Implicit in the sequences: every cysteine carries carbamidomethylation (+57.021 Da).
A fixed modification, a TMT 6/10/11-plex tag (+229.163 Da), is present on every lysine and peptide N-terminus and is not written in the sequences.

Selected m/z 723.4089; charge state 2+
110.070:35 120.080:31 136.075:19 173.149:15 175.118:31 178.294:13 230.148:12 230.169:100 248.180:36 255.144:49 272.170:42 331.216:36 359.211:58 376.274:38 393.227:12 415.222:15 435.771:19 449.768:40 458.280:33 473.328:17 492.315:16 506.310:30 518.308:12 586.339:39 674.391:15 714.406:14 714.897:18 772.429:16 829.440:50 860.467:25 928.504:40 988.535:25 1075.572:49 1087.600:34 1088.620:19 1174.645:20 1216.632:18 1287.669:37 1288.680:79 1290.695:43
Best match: EVQWGVFVPR - 0.99
Error: +0.2 ppm | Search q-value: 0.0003 | Source protein: WD repeat-containing protein 75 (Wdr75, Q3U821) | Organism: Mus musculus | Neutral mass: 1444.803 Da
Explained peaks: 120.080 (immonium F), 175.118 (y1), 230.169 (cleaved tag), 255.144 (y2-NH3), 272.170 (y2), 331.216 (a1), 359.211 (b1), 458.280 (b2), 518.308 (y4), 586.339 (b3), 674.391 (y6), 714.406 (parent-H2O^2), 714.897 (parent-NH3^2), 772.429 (b4), 829.440 (b5), 860.467 (y7), 928.504 (b6), 988.535 (y8), 1075.572 (b7), 1087.600 (y9), 1174.645 (b8)

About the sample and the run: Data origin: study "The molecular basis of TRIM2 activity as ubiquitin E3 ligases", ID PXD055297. Species listed for the study: Homo sapiens and Mus musculus. The digestion used trypsin. Note that fragmentation was by HCD.